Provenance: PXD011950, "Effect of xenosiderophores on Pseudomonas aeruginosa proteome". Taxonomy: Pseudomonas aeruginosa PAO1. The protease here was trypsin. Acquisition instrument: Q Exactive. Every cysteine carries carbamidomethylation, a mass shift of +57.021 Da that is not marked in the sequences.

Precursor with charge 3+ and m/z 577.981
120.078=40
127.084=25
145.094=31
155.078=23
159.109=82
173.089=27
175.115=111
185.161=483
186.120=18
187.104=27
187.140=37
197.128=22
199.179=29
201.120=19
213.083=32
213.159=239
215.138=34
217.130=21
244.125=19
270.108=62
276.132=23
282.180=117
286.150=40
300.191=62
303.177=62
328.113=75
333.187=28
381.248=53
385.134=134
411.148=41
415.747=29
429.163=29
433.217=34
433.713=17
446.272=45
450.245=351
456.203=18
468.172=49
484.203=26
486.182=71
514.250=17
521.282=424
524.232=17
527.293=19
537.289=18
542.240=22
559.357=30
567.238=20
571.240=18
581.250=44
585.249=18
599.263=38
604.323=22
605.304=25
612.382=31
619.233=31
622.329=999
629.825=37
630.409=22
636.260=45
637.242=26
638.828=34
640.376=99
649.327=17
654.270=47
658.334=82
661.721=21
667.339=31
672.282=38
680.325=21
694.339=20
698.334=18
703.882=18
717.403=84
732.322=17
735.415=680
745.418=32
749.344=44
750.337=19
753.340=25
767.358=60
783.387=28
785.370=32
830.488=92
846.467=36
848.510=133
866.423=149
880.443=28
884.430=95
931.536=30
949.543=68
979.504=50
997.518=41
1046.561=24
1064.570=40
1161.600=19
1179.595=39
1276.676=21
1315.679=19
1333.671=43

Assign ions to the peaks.
m/z 303.177: y(2)
m/z 450.245: y(3)
m/z 521.282: y(4)
m/z 622.329: y(5)
m/z 735.415: y(6)
m/z 949.543: y(8)
m/z 1064.570: y(9)
m/z 1179.595: y(10)
m/z 638.828: y(11)^2+
m/z 1333.671: y(12)
m/z 667.339: y(12)^2+
m/z 213.159: b(2)
m/z 300.191: b(3)
m/z 783.387: b(8)
m/z 884.430: b(9)
m/z 997.518: b(10)
m/z 286.150: y(2)-17
m/z 433.217: y(3)-17
m/z 604.323: y(5)-18
m/z 605.304: y(5)-17
m/z 717.403: y(6)-18
m/z 830.488: y(7)-18
m/z 415.747: y(7)-18^2+
m/z 931.536: y(8)-18
m/z 1046.561: y(9)-18
m/z 629.825: y(11)-18^2+
m/z 658.334: y(12)-18^2+
m/z 282.180: b(3)-18
m/z 381.248: b(4)-18
m/z 866.423: b(9)-18
m/z 979.504: b(10)-18
m/z 197.128: internal TL-18
m/z 215.138: internal TL
m/z 270.108: internal GPD
m/z 276.132: internal FQ
m/z 328.113: internal PDD
m/z 385.134: internal GPDD
m/z 429.163: internal PDDT
m/z 542.240: internal PDDTL

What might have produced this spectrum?
VISVGPDDTLLTAFQR
Probability: 99%
Close rivals: none in contention
Likely also present: LREAGLPFTDALLASR [z=3] - y(3) 333.187, y(4) 446.272, b(5) 527.293, y(5) 559.357, b(6) 640.376, y(7) 745.418, y(8) 846.467